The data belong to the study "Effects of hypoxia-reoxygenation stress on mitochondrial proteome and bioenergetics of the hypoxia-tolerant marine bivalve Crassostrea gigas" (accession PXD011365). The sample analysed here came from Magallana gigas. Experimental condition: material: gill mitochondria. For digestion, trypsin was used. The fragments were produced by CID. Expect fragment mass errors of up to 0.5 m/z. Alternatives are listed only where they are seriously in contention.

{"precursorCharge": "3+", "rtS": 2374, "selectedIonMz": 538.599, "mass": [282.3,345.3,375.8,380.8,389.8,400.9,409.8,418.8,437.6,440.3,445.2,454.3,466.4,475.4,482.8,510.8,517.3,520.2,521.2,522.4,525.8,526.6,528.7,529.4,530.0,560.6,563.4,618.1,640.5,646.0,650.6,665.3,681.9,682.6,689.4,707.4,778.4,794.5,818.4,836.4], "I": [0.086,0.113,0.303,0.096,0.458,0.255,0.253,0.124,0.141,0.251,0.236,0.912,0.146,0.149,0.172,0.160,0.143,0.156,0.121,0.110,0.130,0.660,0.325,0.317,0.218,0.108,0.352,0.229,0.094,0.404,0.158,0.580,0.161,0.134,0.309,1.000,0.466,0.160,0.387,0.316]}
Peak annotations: [(466.4, "y4"), (563.4, "y5"), (282.3, "y5++"), (707.4, "y7"), (836.4, "y8"), (418.8, "y8++"), (475.4, "y9++"), (665.3, "b5"), (778.4, "b6"), (389.8, "b6++"), (454.3, "b7++"), (482.8, "b8++"), (526.6, "b9++"), (345.3, "y7-H2O++"), (409.8, "y8-H2O++"), (445.2, "b7-H2O++"), (517.3, "b9-H2O++")]
First choice: YRDTEIEGSPFTAK (90%)
Elemental formula: C71H108N18O25; Monoisotopic mass: 1612.7733 Da; Bond coverage: 6 of 13; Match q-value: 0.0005; Precursor neutral mass: 1612.775 Da